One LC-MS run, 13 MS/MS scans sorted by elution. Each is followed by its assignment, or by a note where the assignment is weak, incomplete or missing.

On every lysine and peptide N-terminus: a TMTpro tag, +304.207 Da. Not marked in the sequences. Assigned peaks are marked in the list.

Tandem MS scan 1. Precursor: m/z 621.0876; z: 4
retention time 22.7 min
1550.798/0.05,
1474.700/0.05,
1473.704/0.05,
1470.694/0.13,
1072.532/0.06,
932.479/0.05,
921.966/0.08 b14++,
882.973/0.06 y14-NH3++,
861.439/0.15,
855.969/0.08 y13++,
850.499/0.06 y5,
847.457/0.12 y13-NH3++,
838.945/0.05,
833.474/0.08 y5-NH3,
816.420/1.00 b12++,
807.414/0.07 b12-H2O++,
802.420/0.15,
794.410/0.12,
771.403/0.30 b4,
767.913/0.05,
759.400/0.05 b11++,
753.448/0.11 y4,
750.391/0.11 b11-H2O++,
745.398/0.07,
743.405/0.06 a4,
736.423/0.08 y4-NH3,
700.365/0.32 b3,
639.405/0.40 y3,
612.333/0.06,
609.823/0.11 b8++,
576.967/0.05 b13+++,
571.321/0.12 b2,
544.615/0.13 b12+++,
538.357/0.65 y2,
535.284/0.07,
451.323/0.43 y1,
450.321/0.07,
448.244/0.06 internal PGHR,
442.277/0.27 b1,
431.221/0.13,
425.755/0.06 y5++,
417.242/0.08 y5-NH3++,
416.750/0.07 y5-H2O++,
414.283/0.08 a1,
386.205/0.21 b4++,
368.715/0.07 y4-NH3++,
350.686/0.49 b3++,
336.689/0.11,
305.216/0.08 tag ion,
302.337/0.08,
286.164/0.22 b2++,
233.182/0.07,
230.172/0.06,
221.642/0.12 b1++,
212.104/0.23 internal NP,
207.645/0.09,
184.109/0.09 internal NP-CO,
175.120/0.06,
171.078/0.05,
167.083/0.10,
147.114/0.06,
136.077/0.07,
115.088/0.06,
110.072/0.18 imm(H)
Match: HEEAPGHRPTTNPNTSK 75%; or none of these 25%

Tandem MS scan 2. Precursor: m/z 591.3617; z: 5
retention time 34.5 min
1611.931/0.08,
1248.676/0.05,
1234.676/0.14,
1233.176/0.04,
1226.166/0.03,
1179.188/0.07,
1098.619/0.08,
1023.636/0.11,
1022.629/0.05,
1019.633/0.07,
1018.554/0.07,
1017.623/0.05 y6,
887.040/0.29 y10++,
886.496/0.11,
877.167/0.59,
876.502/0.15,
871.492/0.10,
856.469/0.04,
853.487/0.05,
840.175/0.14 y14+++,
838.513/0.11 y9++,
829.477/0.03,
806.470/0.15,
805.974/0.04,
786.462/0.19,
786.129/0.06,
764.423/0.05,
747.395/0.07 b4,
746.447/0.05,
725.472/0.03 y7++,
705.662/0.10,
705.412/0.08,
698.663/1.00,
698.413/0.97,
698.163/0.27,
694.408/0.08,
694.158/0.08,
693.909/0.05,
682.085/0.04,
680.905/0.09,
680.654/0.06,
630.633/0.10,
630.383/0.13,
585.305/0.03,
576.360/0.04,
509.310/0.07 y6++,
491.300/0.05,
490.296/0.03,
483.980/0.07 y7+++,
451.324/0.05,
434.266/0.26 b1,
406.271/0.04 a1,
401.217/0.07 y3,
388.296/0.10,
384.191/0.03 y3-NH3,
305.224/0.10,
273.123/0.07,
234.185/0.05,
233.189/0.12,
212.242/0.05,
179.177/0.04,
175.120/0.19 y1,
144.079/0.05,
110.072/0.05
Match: EPSEKPPEKPSKPER at M+1 99%
Mods: only the fixed ones
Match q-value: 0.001
Protein: Microtubule-associated protein 1A (Map1a, Q9QYR6)
Protein positions: 365-379
Stretches of unproven order: P2-E4, P7-E8, P10-K12, P13-E14

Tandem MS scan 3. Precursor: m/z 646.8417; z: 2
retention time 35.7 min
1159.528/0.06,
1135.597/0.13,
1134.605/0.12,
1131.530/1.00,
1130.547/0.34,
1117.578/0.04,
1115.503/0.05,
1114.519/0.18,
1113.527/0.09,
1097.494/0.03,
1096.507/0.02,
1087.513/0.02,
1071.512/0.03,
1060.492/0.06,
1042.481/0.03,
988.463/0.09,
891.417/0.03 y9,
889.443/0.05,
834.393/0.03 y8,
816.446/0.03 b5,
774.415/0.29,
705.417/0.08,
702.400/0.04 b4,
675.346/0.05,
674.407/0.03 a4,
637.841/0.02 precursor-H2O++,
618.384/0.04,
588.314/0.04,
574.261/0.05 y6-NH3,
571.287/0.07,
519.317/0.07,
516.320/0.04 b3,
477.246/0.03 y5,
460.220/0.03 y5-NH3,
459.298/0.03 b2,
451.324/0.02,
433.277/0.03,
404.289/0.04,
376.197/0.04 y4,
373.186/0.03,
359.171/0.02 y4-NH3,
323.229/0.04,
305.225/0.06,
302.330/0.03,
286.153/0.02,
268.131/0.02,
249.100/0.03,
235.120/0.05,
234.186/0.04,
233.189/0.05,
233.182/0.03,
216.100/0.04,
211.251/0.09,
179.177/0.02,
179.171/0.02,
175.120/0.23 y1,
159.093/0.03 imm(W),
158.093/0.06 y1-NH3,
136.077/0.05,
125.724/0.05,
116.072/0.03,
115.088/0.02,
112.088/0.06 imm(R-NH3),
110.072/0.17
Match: PGGWNTGGSR 90%
Mods: only the fixed ones
Mass error: +7.3 ppm
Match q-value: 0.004
Stretches of unproven order: G7-S9

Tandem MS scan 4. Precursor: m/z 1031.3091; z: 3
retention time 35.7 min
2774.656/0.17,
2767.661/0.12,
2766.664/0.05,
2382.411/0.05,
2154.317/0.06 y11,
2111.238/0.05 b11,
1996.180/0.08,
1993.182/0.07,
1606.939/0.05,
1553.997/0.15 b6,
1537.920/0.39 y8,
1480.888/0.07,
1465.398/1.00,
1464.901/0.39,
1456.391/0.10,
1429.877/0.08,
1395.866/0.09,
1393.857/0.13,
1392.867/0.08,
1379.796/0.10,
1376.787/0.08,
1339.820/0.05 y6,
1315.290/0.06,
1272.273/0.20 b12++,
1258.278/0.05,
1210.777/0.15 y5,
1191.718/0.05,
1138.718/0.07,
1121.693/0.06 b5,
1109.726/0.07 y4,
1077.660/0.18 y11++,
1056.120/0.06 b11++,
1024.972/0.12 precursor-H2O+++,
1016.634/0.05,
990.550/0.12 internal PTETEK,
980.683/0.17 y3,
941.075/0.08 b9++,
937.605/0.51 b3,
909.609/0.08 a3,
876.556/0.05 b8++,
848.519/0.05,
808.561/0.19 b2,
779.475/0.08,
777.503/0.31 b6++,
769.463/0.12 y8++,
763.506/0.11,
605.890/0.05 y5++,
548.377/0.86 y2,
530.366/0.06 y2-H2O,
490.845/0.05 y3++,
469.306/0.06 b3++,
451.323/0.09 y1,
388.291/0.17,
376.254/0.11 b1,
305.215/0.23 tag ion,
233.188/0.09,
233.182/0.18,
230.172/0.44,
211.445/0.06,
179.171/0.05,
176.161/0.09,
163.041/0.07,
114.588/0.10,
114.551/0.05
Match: AKEPSKPTETEKPK at M+1 99%
Mods: only the fixed ones
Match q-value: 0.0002
Protein: Neurofilament heavy polypeptide (Nefh, P19246)
Protein positions: 997-1010
Stretches of unproven order: P4-S5, P7-T8

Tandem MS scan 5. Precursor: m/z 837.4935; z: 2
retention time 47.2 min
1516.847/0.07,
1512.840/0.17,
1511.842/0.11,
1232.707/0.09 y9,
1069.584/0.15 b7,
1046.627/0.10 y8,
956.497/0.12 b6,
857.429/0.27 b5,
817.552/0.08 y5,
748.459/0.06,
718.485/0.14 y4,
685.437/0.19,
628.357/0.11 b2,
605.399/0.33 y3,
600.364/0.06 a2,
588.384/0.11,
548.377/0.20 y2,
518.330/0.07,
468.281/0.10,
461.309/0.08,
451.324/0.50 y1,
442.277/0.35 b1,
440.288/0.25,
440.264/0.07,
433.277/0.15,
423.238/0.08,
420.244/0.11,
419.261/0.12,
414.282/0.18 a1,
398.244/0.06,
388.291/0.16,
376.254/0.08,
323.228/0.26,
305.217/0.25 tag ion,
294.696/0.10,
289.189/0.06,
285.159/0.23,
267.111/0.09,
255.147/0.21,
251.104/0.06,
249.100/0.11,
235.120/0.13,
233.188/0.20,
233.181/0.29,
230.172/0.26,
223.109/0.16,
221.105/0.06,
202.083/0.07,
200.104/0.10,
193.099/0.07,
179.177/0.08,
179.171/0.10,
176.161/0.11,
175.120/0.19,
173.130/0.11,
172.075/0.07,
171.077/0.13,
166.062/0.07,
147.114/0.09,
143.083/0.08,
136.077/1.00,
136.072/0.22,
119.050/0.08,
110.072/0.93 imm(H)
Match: HWGGN(deam)VLGPK 95%
Mods: deamidation on N5
Mass error: +10.6 ppm
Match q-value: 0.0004
Stretches of unproven order: G3-N5

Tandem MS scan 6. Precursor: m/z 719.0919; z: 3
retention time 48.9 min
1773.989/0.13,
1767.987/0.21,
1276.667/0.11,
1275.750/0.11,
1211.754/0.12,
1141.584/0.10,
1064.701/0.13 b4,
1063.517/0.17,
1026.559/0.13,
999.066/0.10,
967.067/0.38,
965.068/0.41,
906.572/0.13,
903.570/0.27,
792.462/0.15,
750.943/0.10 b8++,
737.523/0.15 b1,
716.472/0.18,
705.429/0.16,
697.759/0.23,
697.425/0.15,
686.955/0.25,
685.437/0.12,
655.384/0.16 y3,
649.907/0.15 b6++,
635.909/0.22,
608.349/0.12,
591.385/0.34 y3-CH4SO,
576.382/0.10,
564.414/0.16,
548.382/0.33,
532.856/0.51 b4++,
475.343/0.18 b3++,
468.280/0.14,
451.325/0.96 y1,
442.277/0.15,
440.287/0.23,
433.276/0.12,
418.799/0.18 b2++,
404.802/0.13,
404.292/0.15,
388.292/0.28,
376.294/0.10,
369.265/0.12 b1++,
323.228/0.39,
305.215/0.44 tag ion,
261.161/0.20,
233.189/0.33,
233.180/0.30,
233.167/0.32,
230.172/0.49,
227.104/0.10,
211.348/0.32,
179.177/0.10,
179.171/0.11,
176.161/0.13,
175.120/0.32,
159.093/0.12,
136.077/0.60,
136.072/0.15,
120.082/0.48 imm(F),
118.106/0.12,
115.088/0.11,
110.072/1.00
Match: KVLDSFSN(deam)GM(ox)K 75%; or KVLDSFSNGM(ox)K at M+1 15%
The extra dalton could be deamidation or an isotope peak.
Protein: Hemoglobin subunit beta (HBB, P02070)
Protein positions: 65-75

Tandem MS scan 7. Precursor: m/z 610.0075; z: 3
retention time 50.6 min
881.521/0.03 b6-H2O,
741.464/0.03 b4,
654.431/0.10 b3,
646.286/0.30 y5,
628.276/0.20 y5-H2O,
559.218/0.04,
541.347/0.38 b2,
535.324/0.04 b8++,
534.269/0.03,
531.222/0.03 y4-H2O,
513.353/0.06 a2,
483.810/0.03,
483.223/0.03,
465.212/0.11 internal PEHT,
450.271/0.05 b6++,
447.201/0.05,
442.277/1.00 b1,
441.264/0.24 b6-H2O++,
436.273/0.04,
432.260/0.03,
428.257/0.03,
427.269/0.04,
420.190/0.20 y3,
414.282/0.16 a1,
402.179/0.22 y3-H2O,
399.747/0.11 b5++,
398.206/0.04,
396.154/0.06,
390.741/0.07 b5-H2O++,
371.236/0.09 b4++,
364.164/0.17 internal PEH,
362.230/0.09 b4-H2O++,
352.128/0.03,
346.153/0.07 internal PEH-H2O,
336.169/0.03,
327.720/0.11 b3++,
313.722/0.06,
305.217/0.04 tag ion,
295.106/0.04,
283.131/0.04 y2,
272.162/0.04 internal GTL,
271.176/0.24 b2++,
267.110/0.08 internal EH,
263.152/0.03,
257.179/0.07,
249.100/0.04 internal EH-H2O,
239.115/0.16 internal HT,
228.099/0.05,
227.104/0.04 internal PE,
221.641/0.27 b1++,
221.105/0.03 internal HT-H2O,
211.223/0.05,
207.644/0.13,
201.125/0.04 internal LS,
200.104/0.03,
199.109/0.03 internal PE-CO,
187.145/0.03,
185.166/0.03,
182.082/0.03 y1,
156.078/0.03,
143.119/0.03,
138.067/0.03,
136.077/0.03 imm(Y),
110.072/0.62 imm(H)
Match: HVLSGTLGIPEHTY 99%
Mods: only the fixed ones
Mass error: +8.5 ppm
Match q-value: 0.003
Protein: Thy-1 membrane glycoprotein (Thy1, P01831)
Protein positions: 62-75
Termini: one end was not made by the enzyme
Stretches of unproven order: L7-G8, P10-E11

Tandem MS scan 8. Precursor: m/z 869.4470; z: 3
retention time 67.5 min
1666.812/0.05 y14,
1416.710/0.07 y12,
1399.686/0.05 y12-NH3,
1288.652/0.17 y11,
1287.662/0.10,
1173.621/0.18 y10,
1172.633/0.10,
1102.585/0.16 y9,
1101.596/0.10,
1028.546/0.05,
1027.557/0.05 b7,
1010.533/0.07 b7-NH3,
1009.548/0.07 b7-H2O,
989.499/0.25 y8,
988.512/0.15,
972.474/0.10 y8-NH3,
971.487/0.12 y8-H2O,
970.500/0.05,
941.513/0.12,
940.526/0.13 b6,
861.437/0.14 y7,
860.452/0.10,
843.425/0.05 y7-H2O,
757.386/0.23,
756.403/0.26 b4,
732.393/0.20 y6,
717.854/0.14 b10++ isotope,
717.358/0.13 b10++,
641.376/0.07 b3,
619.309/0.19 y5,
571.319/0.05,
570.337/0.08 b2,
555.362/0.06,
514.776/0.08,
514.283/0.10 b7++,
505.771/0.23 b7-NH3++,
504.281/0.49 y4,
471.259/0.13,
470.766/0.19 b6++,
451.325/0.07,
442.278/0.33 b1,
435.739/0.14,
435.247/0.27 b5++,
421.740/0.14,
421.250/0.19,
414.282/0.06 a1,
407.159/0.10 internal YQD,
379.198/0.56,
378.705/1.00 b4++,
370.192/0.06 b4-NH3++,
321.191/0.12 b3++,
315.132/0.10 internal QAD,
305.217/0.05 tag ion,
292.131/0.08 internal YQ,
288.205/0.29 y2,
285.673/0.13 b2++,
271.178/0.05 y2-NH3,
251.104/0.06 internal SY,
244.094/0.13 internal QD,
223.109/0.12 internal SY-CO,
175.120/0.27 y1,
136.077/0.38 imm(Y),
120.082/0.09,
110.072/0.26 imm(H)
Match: HQADIASYQDAIQQ(deam)LDSELR 45%; or HQADIASYQDAIQ(deam)QLDSELR 45%
The doubt is over which residue is modified.
Protein: Neurofilament heavy polypeptide (Nefh, P19246)
Protein positions: 351-370

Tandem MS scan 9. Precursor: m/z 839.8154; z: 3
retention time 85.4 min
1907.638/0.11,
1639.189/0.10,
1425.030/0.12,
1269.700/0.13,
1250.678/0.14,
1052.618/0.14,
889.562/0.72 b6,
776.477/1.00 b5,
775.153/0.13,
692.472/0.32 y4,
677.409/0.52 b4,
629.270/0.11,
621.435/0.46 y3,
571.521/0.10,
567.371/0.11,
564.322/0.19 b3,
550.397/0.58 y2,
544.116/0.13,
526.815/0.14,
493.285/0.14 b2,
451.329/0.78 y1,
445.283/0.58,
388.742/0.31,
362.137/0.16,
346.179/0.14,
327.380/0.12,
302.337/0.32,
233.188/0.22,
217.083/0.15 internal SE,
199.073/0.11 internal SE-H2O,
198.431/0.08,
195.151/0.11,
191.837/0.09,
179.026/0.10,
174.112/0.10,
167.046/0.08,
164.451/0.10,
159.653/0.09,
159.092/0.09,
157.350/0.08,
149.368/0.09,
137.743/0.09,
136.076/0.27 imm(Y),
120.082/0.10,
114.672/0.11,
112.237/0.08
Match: GMALVLYSEIEDAQAAVK at M+1 98%
Mods: only the fixed ones
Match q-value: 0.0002
Protein: Msx2-interacting protein (Spen, Q62504)
Protein positions: 554-571
Stretches of unproven order: G1-M2, Y7-Q14

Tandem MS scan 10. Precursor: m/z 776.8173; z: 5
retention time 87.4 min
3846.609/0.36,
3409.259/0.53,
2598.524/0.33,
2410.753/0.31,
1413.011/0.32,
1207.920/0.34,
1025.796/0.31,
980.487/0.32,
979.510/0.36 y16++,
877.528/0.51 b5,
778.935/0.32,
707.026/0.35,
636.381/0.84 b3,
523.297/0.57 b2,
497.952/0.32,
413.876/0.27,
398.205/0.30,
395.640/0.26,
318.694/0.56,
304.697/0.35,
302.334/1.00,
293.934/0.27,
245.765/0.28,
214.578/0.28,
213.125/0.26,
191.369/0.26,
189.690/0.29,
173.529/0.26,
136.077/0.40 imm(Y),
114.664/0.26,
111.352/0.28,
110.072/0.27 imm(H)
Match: M(ox)ALLQMATVEEAIQALIDLHNYNLGENHHLR at M+2 55%; or none of these 45%

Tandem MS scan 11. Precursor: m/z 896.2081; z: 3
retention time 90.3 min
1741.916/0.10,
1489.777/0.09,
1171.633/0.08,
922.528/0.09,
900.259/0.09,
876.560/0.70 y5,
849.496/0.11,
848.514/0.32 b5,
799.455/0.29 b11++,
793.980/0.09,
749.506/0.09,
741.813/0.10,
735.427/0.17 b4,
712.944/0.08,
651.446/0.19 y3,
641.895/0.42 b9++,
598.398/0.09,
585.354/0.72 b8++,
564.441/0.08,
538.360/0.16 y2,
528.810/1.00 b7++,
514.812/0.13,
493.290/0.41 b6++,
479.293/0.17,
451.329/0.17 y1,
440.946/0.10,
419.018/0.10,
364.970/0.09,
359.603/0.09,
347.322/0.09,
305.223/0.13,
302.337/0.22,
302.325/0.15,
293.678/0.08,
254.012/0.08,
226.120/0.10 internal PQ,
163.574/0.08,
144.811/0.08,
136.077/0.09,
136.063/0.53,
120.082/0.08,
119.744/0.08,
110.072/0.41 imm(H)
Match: ELSTLHALLWEVLPQLSK at M+1 99%
Mods: only the fixed ones
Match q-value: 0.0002
Protein: Ras/Rap GTPase-activating protein SynGAP (Syngap1, F6SEU4)
Protein positions: 688-705
Stretches of unproven order: E1-T4, W10-E11, V12-L13, P14-Q15

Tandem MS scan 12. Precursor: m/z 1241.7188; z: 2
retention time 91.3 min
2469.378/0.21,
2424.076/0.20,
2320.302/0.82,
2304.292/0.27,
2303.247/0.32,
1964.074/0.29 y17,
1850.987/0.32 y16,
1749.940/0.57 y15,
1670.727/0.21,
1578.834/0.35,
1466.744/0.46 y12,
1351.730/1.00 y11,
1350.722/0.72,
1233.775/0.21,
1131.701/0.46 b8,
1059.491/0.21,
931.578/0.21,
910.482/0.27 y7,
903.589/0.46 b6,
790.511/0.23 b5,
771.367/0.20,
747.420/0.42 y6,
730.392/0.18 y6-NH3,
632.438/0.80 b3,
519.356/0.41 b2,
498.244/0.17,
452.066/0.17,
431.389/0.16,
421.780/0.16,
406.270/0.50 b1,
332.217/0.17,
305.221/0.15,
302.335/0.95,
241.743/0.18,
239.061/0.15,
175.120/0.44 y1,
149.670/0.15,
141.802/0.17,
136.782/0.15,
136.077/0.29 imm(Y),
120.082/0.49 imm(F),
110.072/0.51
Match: TLLTGLLDLQAQ(deam)YPQFISR 60%; or TLLTGLLDLQ(deam)AQYPQFISR 35%
The doubt is over which residue is modified.
Protein: 4-aminobutyrate aminotransferase, mitochondrial (Abat, P61922)
Protein positions: 414-432

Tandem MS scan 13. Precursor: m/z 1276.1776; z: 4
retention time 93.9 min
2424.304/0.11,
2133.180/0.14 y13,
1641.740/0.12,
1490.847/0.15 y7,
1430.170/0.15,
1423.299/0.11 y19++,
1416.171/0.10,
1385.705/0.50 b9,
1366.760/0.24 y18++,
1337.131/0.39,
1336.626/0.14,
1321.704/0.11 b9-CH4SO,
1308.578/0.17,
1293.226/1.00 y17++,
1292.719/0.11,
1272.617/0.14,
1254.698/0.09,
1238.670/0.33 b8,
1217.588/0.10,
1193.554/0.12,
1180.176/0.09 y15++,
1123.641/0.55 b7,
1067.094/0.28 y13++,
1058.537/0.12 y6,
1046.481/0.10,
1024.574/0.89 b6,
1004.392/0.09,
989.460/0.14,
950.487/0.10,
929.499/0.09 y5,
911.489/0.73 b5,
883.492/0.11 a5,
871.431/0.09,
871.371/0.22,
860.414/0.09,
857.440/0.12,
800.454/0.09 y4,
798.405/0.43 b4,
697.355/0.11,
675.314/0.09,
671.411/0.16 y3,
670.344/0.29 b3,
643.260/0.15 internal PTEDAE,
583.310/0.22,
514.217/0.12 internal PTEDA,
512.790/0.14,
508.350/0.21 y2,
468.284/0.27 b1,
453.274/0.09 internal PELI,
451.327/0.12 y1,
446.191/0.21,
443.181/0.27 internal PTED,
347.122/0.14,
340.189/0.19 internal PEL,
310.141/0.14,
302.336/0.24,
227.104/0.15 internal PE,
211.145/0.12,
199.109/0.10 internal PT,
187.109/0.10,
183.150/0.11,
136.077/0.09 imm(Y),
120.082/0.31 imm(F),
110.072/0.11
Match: YSDQLIVDM(ox)PTEDAELDLFPELIGTEEIIKEEEYGK at M+1 98%
Mods: oxidation on M9
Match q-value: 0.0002
Protein: Receptor-type tyrosine-protein phosphatase zeta (Ptprz1, B9EKR1)
Protein positions: 400-435
Stretches of unproven order: S2-D3, P10-D17, P20-E21, G24-I29

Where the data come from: Origin (species): Mus musculus. Sample details: material: whole brain. Digested with trypsin. Acquired on Q Exactive HF-X with HCD.